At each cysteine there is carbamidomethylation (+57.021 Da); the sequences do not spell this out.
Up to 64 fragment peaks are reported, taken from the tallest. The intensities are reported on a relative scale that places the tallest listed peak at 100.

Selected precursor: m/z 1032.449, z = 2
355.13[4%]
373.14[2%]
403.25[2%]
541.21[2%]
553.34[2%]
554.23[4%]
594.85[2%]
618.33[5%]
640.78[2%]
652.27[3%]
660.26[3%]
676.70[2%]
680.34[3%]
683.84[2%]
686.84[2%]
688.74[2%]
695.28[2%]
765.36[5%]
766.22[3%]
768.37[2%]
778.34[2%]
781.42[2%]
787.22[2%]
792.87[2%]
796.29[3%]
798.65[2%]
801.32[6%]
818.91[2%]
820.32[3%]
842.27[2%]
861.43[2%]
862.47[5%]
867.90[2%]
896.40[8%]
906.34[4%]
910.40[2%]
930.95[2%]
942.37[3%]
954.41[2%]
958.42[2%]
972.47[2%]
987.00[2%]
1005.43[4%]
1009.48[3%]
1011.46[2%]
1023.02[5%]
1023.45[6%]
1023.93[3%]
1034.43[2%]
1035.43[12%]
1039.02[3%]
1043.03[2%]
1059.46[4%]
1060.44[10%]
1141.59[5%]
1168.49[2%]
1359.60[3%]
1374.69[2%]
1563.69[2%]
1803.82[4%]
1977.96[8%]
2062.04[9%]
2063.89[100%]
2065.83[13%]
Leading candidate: EDQQGFNSVYMM[+15.9949]LDSGAR, probability 0.90
Mods: oxidation on M12; Molecular formula: C85H130N24O32S2; Calculated monoisotopic mass: 2062.8724 Da; Backbone bonds with an ion: 8 of 17; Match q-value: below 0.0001
Interpreted peaks: 618.33 [y6]; 765.36 [y7]; 896.40 [y8]; 1059.46 [y9]; 1359.60 [y12]; 1563.69 [y14]; 910.40 [y16 2+]; 373.14 [b3]; 1005.43 [b9]; 1168.49 [b10]; 355.13 [b3-H2O]; 801.32 [b7-H2O]; 1023.45 [precursor-H2O 2+]; 1023.93 [precursor-NH3 2+]; 2063.89 [precursor]

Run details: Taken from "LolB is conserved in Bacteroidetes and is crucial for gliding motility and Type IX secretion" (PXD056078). The sample is from Flavobacterium johnsoniae. The protease here was trypsin. Mass spectrometer: timsTOF Pro.